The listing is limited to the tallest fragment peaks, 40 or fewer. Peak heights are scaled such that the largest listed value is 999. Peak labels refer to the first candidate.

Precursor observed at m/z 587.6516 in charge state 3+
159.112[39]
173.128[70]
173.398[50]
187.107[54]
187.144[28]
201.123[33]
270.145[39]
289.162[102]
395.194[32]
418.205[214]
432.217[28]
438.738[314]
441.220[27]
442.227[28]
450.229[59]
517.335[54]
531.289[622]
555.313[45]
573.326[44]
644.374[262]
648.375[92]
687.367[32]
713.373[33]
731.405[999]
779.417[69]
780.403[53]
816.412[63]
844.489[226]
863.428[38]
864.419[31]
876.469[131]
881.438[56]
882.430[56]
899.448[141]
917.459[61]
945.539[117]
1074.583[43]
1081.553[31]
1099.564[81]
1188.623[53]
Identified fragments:
y2 289.162
y3 418.205
y4 531.289
y5 644.374
y6 731.405
y7 844.489
y8 945.539
y9 1074.583
y10 1188.623
b2 187.107
b6 573.326
b7 687.367
b8 816.412
b9 917.459
y14-NH3++ 779.417
b3-H2O 270.145
b5-H2O 442.227
b6-H2O 555.313
b9-H2O 899.448
b11-H2O 1099.564
a2 159.112
IS-CO internal 173.128
IS internal 201.123
Candidate sequences: {"VSTATLNETISIIQ(+0.98)NR": 0.95}
PTMs: deamidation on Q14; Formula: C74H129N21O28; Calculated monoisotopic mass: 1759.9316 Da; Error: +0.8 ppm; Share of listed intensity explained: 76%; Cleavages seen: 10 of 15; Protein: Protein translocase subunit SecD (secD, A0A0D8FXC6); Organism: Ferrimicrobium acidiphilum; Measured neutral mass: 1759.933 Da; Stretches of unproven order: V1-S2, T3-L6, N15-R16

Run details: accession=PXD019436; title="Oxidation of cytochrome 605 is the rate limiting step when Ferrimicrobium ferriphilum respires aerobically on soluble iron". The sample derives from Ferrimicrobium acidiphilum DSM 19497. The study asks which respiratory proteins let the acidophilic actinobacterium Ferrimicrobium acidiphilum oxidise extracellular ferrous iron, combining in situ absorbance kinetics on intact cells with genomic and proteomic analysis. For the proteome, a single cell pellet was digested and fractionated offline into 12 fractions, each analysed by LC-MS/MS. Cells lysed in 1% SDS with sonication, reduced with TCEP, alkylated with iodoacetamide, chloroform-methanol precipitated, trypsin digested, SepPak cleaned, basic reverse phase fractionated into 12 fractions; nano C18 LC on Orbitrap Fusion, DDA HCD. Sample conditions: run type: fraction series; strain: DSM 19497; material: cells; fraction: basic reverse phase fraction 11. Cleavage enzyme: trypsin. Recorded with HCD fragmentation (instrument: Orbitrap Fusion).